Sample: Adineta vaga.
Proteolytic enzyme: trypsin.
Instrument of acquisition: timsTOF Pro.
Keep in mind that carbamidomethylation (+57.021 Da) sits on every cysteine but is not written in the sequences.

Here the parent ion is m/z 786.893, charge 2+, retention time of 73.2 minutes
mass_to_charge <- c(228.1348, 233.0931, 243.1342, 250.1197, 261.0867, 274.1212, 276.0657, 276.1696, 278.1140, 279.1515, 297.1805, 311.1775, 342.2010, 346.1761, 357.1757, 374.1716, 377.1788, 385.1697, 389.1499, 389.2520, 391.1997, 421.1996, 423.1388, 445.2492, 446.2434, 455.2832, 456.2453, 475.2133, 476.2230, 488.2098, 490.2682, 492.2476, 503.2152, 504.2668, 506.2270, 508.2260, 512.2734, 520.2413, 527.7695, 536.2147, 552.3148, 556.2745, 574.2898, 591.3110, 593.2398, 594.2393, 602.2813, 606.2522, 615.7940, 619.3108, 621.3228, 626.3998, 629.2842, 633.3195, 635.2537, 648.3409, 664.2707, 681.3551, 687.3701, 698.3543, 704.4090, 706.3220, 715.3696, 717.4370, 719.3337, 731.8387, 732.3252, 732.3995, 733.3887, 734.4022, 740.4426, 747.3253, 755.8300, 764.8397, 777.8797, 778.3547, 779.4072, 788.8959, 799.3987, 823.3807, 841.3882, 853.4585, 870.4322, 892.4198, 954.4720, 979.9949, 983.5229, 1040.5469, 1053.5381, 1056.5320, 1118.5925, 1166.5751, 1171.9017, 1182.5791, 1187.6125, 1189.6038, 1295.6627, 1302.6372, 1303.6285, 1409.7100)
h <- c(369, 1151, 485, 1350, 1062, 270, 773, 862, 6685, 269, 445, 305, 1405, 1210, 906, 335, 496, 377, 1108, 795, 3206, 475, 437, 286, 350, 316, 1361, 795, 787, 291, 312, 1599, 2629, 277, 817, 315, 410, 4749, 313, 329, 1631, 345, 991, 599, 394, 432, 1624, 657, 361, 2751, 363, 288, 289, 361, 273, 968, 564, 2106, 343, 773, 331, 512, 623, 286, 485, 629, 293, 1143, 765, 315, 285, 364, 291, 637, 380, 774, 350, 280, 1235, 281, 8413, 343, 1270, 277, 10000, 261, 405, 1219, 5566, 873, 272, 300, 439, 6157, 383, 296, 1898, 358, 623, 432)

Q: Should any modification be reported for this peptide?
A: No, none.

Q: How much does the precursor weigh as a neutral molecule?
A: Evaluating 2 × (m/z − 1.00728) gives 1571.771 Da.

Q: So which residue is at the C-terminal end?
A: Arginine (R).

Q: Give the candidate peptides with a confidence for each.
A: YNIEVICEYITR
Confidence: confident, 99%

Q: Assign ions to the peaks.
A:
954.4720,y7
841.3882,y6
278.1140,b2
1182.5791,y9
1053.5381,y8
520.2413,b4
391.1997,b3
619.3108,b5
503.2152,b4-NH3
681.3551,y5
1295.6627,y10
552.3148,y4
602.2813,b5-NH3
492.2476,a4
342.2010,internal IEV
456.2453,internal NIEV
250.1197,a2
732.3995,b6
261.0867,b2-NH3
648.3409,y10^2
357.1757,internal NIE
276.1696,y2
389.2520,y3
715.3696,b6-NH3
591.3110,a5
243.1342,internal IE
421.1996,y6^2
1409.7100,y11
777.8797,p-H2O^2
228.1348,internal NI
374.1716,b3-NH3
823.3807,y6-H2O
892.4198,b7
274.1212,internal IC

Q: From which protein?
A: protein-synthesizing GTPase (EDS130_LOCUS314, A0A814XI14, Adineta ricciae), residues 227 to 238 (not unique: other genes encoding it, 5).

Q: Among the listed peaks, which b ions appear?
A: b2, b3, b4, b5, b6 and b7.

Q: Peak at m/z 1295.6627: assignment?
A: At m/z 1295.6627: y10, corresponding to the last 10 residues (IEVICEYITR), charge 1+.